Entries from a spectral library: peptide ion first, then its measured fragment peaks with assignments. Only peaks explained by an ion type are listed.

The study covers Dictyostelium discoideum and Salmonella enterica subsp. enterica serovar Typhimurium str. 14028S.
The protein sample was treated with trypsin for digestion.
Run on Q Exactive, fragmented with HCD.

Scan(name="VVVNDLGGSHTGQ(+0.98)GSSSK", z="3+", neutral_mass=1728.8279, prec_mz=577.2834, mz=[110.0713,129.1020,130.0860,147.1128,171.1488,199.1434,216.1344,234.1450,244.0938,321.1783,329.1460,343.1628,465.2275,536.7341,545.7408,602.2807,651.2930,659.7971,660.2980,707.8178,708.3083,716.8154,752.3438,757.8487,766.3500,976.4316,1033.4446,1072.4635,1090.4734,1318.5707], y=[517,3635,1816,2070,10000,5807,369,891,385,340,1888,974,418,328,2618,3161,1250,1114,1623,486,936,3527,1326,990,3568,439,506,376,2169,375], label=["imm H","y1-H2O","y1-NH3","y1","a2","b2","y2-H2O","y2","internal GQ(+0.98)G","y3","internal VND","internal NDL","y5","y12-H2O++","y12++","y13++","y7","y14++","y14++ 13C","y15-H2O++","y15-NH3++","y15++","y8","y16-NH3++","y16++","y10","y11","y12-H2O","y12","y14"])
Confidence: 95%

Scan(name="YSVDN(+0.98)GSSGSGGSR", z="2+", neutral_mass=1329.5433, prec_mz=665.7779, mz=[136.0754,175.1184,223.1066,233.0913,251.1008,288.0805,332.1595,463.2246,465.1964,491.1953,520.2455,607.2748,657.2632,694.3091,751.3305,848.3385,849.3312,866.3564,963.3650,981.3846,1080.4503,1167.4744], y=[7778,1125,4613,2219,5316,267,1820,549,492,1426,1207,2177,235,2842,4075,922,295,7575,1034,10000,2637,1291], label=["imm Y","y1","a2","b2-H2O","b2","internal DN(+0.98)G","b3-H2O","y5","b4","y11++","y6","y7","precursor-NH3++","y8","y9","y10-H2O","y10-NH3","y10","y11-H2O","y11","y12","y13"])
Confidence: 99%

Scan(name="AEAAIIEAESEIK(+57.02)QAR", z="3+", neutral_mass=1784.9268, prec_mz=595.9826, mz=[101.0711,102.0549,173.0915,175.1184,201.0861,256.1644,272.1226,314.1684,315.1672,330.1289,343.1600,374.2111,385.2064,443.2113,444.7452,544.7865,559.3278,600.3013,609.3082,665.8486,672.4149,722.3849,801.4521,888.4871,1017.5304,1088.5620,1217.6039], y=[2198,3504,6732,2017,10000,2369,5104,1851,1159,959,2881,1165,769,966,853,3046,1675,1593,2763,3275,1814,854,1167,3329,2380,3878,3080], label=["imm Q","imm E","a2","y1","b2","internal AAI","b3","internal IEA","a4","internal EAE","b4","y3","internal EAAI","internal IEAE","y7++","y9++","y4","y10-H2O++","y10++","y11++","y5","y12++","y6","y7","y8","y9","y10"])
Confidence: 90%

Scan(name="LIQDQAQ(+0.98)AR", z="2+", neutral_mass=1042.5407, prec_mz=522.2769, mz=[101.0713,175.1191,199.1801,227.1750,242.1491,244.0919,246.1560,375.1965,400.1860,409.1902,446.2354,557.2609,574.2923,689.3177,799.3608,800.3586,817.3783], y=[1591,1747,10000,1271,468,1038,2419,871,3420,270,1367,349,2683,4521,1207,2012,9463], label=["imm Q","y1","a2","b2","internal IQ","internal QD","y2","y3","y7-H2O++","y7++","y4","y5-NH3","y5","y6","y7-H2O","y7-NH3","y7"])
Confidence: 99%

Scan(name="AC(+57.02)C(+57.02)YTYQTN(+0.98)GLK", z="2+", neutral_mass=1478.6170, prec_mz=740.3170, mz=[101.0712,129.1023,130.0861,133.0429,136.0755,147.1126,204.0800,230.1126,232.0748,237.1227,260.1962,265.1176,292.1280,293.0727,296.1059,317.2177,321.0686,324.1013,364.1106,375.1666,392.1049,393.1767,407.1383,414.2331,425.1475,432.2448,484.1315,515.2827,533.2931,615.7753,638.2018,643.3455,644.3284,656.2159,661.3518,695.7865,696.2942,704.7916,806.3973,824.4146,907.4481,908.4473,925.4610,1070.5114,1088.5255,1230.5415,1231.5336,1248.5569], y=[623,1924,1239,6772,2026,2937,4678,273,10000,528,712,852,629,240,3896,5410,1802,1489,623,271,3904,572,2067,432,1891,5762,732,844,6792,470,272,975,2065,277,2905,238,285,484,646,5718,913,922,8540,971,5811,1022,1143,5049], label=["imm Q","y1-H2O","y1-NH3","imm C(cam)","imm Y","y1","a2","internal QT","b2","internal YT-CO","y2","internal YT","internal YQ","internal C(+57.02)C(+57.02)-CO","internal C(+57.02)Y-CO","y3","internal C(+57.02)C(+57.02)","internal C(+57.02)Y","a3","internal TYQ-H2O","b3","internal TYQ","internal C(+57.02)YT-H2O","y4-H2O","internal C(+57.02)YT","y4","internal C(+57.02)C(+57.02)Y","y5-H2O","y5","y10-H2O++","b5-H2O","y6-H2O","y6-NH3","b5","y6","y11-H2O++","y11-H2O++ 13C","y11++","y7-H2O","y7","y8-H2O","y8-H2O 13C","y8","y9-H2O","y9","y10-H2O","y10-NH3","y10"])
Confidence: 99%